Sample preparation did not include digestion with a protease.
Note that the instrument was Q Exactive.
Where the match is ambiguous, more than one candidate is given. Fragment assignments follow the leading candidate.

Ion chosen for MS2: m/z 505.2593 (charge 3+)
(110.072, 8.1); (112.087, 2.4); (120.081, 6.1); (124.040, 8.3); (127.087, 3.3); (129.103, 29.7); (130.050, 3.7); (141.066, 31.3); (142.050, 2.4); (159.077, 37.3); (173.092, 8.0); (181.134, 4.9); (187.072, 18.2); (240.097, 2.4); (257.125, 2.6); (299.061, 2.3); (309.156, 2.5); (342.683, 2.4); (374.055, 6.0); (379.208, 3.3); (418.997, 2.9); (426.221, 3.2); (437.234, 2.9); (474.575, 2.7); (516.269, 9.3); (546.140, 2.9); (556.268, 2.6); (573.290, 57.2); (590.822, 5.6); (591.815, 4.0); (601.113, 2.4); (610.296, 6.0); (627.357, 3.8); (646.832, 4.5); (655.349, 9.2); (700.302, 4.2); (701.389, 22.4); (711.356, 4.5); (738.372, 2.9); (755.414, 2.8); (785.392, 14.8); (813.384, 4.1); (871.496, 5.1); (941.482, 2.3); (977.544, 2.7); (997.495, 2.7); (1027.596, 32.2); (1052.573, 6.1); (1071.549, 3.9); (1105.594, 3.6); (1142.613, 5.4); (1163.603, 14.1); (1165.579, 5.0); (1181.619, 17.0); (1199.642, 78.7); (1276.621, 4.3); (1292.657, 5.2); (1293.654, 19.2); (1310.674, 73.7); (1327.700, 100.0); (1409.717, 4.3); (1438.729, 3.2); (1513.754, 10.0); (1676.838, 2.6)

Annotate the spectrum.
| m/z | ion |
|---|---|
| 379.208 | y_3 +RGF |
| 516.269 | y_4 +H |
| 573.290 | y_5 +G |
| 701.389 | y_6 +K |
| 871.496 | y_8 +GI |
| 1027.596 | y_9 +R |
| 1142.613 | y_10 +D |
| 1199.642 | y_11 +G |
| 1327.700 | y_12 +Q |
| 187.072 | b_2 +GE |
| 700.302 | b_7 |
| 813.384 | b_8 +I |
| 941.482 | b_9 +K |
| 556.268 | y_5-NH3 |
| 342.683 | y_6-NH3++ |
| 591.815 | y_11-NH3++ |
| 1310.674 | y_12-NH3 |
| 655.349 | y_12-H2O++ |
| 1438.729 | y_13-H2O |
| 159.077 | a_2 |
| 785.392 | a_8 |
| 110.072 | imm H |
| 112.087 | imm R-NH3 |
| 120.081 | imm F |

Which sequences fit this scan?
{"GEQGDRGIKGHRGF": "99%"}

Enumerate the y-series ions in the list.
y3, y4, y5, y6, y8, y9, y10, y11 and y12.

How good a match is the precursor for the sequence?
Calc. m/z 505.2588, error +1.0 ppm.

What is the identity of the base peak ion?
It is y_12 at m/z 1327.700: the last 12 residues (QGDRGIKGHRGF), charge 1+.